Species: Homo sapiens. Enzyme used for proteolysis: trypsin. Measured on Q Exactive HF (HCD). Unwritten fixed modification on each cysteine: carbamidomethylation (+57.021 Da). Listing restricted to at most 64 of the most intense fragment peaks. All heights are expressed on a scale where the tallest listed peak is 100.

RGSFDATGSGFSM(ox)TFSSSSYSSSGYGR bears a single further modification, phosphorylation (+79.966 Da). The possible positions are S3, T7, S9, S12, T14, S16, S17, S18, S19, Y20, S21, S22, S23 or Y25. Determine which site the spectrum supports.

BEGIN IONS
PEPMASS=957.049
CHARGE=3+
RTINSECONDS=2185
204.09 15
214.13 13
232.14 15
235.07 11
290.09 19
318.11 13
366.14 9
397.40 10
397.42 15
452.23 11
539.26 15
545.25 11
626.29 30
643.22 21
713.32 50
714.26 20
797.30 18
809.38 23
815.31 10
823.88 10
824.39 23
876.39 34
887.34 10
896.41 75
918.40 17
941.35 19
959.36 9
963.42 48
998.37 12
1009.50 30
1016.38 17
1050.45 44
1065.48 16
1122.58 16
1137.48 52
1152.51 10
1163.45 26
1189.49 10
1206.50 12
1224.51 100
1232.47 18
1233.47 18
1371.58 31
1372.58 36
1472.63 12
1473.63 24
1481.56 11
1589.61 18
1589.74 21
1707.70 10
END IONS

The signal assigned to b5 at 643.22 and b6 at 714.26 is compatible with S3 and not with T7. Supporting ion data: b5 at 643.22, b6 at 714.26 and b7 at 815.31. Fit: S3, not S9. Localization to S3 is in line with b5 at 643.22, b6 at 714.26 and b11 at 1163.45; localization to S12 is not. The modification is on S3: RGS(ph)FDATGSGFSM(ox)TFSSSSYSSSGYGR.

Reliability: secure
Assignments:
- b2, 214.13
- y2, 232.14
- internal-SM(ox), 235.07
- y4, 452.23
- y5, 539.26
- b5-H3PO4, 545.25
- y6, 626.29
- b5, 643.22
- y7, 713.32
- b6, 714.26
- b7-H2O, 797.30
- b7, 815.31
- y8, 876.39
- b10-H3PO4, 918.40
- b9-H2O, 941.35
- b9, 959.36
- y9, 963.42
- b10-H2O, 998.37
- b10, 1016.38
- y10, 1050.45
- b11-H3PO4, 1065.48
- y11, 1137.48
- b12-H3PO4, 1152.51
- b11, 1163.45
- y12-H2O, 1206.50
- y12, 1224.51
- b12-H2O, 1232.47
- b12-H2O 13C, 1233.47
- y13, 1371.58
- y13 13C, 1372.58
- y14, 1472.63